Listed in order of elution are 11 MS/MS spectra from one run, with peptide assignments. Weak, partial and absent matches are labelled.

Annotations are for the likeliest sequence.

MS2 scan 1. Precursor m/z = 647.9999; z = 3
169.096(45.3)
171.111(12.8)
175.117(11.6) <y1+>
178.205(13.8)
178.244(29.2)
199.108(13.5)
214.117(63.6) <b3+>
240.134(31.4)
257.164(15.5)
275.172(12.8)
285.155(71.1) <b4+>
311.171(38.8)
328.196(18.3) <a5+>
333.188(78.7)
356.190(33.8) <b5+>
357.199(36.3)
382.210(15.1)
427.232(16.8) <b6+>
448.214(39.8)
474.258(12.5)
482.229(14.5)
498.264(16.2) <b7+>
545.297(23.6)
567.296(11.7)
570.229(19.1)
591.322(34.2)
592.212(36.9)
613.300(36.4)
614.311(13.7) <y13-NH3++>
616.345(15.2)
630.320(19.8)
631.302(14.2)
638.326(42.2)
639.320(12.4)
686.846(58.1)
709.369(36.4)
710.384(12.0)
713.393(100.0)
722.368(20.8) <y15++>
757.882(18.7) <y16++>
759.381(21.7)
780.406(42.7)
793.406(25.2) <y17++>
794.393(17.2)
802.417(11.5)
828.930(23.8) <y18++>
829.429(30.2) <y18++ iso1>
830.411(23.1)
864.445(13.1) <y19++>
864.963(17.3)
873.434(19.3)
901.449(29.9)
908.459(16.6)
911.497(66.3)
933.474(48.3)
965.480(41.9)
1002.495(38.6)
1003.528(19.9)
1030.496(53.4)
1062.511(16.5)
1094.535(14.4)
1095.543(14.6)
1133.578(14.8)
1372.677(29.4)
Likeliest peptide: AAAAAAAQAADATAAAAREAAR as its M+1 isotope (moderate)

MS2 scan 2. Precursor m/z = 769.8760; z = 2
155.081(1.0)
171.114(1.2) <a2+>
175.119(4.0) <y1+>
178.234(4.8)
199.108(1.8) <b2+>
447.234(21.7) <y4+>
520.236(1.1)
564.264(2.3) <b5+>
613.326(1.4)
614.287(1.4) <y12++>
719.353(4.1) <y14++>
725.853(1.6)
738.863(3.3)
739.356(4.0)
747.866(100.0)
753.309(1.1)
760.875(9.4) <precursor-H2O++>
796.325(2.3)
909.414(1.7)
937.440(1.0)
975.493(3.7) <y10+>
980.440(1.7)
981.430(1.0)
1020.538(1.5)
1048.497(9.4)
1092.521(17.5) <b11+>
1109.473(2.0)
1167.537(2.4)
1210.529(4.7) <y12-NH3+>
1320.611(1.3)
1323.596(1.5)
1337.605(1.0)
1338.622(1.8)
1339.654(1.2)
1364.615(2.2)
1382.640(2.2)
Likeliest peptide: TPITEAIASADSQGR with a sodium ion in place of a proton (+21.982 Da); the site is not settled (weak)

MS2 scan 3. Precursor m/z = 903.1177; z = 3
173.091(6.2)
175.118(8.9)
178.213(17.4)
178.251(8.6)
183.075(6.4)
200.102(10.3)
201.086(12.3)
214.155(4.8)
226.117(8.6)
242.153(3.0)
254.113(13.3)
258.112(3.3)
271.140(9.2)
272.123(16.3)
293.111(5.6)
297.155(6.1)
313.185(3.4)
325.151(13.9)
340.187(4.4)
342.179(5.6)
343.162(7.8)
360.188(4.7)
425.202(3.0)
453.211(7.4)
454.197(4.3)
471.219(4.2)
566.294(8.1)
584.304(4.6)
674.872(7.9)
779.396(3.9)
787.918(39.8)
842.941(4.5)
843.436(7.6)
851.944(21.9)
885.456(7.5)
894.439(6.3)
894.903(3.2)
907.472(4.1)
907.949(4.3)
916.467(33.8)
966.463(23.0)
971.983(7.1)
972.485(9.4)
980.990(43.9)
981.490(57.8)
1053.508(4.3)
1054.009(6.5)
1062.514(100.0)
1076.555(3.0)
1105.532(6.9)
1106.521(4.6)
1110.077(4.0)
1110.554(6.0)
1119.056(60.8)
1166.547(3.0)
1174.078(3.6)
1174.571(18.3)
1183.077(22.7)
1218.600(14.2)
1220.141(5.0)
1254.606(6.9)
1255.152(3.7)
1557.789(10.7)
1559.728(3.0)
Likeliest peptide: unknown

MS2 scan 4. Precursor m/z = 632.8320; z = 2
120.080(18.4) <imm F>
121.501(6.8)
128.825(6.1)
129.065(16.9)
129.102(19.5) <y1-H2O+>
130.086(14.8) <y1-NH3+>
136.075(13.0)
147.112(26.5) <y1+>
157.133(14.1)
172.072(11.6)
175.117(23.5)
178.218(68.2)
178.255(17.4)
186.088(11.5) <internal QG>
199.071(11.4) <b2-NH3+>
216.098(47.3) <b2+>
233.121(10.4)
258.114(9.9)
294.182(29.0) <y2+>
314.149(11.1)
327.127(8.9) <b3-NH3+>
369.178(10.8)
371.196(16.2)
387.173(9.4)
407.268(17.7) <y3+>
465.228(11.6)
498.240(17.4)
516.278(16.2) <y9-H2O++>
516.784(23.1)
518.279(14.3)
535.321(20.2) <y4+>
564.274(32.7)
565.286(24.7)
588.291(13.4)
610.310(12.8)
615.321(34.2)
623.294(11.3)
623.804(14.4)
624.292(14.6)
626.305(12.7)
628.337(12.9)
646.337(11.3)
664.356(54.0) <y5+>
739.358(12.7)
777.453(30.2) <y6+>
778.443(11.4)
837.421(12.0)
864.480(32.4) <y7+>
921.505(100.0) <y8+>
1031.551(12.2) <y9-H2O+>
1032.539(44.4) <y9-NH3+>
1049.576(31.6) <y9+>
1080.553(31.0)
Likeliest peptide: TNQGSIEQLFK (very strong)

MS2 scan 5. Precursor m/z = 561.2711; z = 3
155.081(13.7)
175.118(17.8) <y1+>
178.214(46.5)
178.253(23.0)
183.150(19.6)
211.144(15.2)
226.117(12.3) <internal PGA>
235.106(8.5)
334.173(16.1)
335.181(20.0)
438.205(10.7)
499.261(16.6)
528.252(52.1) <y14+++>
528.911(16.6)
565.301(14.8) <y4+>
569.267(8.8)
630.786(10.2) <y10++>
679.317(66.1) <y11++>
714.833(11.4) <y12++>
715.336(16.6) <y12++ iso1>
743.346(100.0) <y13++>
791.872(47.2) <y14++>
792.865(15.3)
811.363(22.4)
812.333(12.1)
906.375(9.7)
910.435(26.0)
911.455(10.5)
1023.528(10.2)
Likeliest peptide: VPGAPSADWVDIYNR, carrying a sodium ion in place of a proton (+21.982 Da) at an undetermined site (strong)

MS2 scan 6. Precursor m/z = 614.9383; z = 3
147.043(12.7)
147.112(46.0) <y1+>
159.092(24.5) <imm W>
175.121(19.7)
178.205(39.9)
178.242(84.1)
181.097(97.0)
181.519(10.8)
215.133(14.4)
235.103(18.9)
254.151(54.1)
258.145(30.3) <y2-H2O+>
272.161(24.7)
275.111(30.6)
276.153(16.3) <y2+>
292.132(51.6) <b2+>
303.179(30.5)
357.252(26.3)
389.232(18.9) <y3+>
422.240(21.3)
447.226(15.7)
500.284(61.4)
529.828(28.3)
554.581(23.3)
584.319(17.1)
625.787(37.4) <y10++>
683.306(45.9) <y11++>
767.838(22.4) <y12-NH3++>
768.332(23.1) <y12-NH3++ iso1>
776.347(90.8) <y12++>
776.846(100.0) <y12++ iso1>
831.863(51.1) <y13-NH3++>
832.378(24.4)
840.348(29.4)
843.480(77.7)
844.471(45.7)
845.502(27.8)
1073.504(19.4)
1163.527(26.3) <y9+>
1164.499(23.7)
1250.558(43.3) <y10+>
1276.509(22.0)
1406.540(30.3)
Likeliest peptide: YQWDSGYFQQEIEK with a sodium ion in place of a proton (+21.982 Da); the site is not settled (strong)

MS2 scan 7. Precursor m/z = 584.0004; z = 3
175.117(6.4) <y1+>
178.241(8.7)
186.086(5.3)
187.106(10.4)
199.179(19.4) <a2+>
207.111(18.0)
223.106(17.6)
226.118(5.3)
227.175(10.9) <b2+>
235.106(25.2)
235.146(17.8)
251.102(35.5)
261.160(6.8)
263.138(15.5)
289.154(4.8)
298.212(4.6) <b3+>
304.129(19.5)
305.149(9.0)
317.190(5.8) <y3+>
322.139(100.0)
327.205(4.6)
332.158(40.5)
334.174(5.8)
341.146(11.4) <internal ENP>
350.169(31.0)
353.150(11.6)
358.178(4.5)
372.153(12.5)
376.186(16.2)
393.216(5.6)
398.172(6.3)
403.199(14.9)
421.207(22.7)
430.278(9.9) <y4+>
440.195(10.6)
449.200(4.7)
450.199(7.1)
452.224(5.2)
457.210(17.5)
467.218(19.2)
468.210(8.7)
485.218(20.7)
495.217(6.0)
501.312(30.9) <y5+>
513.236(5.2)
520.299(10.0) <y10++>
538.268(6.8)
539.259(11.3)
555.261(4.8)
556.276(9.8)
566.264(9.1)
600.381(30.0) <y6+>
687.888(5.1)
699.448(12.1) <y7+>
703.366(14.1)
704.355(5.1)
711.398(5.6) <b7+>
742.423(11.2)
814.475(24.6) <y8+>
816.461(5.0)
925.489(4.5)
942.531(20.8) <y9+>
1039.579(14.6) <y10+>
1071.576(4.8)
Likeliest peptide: IIAAVENPQDVVAIAAR (very strong)

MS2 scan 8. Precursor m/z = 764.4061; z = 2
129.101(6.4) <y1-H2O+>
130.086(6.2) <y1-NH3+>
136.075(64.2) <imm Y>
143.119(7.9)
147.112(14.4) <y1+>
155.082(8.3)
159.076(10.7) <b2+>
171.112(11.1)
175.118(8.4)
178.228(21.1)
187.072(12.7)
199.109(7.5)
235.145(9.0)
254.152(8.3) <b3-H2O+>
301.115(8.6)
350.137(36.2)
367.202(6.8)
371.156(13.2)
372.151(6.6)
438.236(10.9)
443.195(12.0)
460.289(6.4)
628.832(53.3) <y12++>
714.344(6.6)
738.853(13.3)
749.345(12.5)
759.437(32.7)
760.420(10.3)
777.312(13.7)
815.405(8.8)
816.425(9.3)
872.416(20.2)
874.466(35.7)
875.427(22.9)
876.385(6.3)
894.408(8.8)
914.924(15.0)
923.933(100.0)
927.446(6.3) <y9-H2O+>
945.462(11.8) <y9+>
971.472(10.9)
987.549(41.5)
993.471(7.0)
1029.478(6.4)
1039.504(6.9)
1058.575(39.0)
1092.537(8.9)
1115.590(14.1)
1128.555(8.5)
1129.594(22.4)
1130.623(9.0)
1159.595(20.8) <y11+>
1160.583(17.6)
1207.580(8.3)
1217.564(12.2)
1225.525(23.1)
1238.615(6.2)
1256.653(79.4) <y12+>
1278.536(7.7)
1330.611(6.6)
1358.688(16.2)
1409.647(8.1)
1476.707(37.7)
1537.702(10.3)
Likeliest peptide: ASIPTIEYLTAAGAK with a sodium ion in place of a proton (+21.982 Da) (unlocalised) (weak)

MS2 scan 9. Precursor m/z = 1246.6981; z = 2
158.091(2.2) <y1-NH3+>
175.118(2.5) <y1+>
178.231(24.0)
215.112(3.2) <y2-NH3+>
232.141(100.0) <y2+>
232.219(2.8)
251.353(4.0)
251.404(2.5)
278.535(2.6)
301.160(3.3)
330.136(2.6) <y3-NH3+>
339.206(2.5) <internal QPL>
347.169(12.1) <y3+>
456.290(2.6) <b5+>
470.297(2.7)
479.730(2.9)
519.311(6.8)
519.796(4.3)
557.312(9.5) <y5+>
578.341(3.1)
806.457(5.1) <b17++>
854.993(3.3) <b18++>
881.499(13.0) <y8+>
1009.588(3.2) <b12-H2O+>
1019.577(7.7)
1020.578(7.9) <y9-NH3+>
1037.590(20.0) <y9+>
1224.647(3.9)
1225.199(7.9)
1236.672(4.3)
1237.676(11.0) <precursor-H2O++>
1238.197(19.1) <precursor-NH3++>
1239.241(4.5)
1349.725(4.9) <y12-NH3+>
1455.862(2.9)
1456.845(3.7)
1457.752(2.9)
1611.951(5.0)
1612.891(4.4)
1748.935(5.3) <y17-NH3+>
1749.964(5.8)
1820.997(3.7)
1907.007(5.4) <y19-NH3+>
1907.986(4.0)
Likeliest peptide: VGVSLLSAGGSVVLTDRPVQPLN(deam)GR (strong)

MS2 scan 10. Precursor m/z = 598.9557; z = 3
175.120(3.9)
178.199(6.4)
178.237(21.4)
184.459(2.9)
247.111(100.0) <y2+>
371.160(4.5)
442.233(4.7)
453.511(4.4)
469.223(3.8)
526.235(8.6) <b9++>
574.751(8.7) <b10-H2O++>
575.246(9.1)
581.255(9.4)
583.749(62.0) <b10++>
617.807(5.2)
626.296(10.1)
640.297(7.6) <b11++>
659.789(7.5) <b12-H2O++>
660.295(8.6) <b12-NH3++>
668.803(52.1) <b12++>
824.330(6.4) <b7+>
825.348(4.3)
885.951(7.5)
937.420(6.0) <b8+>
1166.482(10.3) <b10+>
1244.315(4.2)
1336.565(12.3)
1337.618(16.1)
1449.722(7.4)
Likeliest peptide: DDFAHTHINDIGLVPM (strong)

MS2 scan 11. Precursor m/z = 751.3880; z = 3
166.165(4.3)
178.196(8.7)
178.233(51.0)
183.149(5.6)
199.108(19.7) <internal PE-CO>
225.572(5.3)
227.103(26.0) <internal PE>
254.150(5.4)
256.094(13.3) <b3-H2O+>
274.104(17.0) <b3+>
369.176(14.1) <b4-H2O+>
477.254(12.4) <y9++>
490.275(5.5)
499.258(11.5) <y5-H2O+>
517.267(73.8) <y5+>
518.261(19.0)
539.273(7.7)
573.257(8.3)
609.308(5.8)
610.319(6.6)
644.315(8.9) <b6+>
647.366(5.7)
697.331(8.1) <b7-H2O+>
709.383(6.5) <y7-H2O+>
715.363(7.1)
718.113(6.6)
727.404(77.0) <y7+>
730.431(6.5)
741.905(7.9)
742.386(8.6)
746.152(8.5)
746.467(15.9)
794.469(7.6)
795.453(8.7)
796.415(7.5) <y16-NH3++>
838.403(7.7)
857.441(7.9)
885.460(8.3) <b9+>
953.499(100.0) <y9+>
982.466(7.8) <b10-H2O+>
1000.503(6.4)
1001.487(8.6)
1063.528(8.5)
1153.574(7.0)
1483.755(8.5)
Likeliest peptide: N(deam)GTIWAAGLDVTVPEPLPASDK (strong)

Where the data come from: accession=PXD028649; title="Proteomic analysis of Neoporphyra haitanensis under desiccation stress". This sample is of Pyropia haitanensis origin. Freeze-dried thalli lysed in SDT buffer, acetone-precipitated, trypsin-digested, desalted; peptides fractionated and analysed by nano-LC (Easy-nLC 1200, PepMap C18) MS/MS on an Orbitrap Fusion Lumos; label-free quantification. Conditions of this sample: material: thalli; treatment: desiccation to 5% relative water content. Proteolytic enzyme: trypsin. Acquisition: HCD on Orbitrap Fusion Lumos.